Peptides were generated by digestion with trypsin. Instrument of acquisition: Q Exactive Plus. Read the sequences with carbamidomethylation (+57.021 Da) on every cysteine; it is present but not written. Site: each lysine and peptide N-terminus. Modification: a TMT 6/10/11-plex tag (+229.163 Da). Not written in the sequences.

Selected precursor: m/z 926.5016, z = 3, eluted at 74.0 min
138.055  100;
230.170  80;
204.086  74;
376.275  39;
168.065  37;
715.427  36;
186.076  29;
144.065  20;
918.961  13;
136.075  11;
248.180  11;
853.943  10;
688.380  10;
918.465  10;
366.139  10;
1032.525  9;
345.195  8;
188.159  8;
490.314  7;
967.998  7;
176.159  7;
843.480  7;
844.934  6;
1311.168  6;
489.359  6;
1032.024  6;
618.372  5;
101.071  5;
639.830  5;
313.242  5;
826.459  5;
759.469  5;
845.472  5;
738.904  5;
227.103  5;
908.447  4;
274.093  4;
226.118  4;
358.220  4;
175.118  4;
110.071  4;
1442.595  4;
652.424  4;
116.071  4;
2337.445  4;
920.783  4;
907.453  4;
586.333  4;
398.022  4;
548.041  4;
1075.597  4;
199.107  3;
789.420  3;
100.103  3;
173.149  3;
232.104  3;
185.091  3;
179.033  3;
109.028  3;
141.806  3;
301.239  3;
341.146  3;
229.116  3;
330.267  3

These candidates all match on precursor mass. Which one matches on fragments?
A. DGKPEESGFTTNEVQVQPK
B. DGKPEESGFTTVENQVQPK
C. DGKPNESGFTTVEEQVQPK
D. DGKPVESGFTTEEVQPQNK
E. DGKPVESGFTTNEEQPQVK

D.

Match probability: 99%
Identified fragments:
y1+ 376.275
y2+ 490.314
y3+ 618.372
y4+ 715.427
y4++ 358.220
y5+ 843.480
b1+ 345.195
b3+ 759.469
b7++ 586.333
b9++ 688.380
b10++ 738.904
b11++ 789.420
b12++ 853.943
b13++ 918.465
b14++ 967.998
b15++ 1032.024
y5-NH3+ 826.459
b12-H2O++ 844.934
Imm-Q 101.071
intact tag 230.170
b13++ M+1 918.961
b15++ M+1 1032.525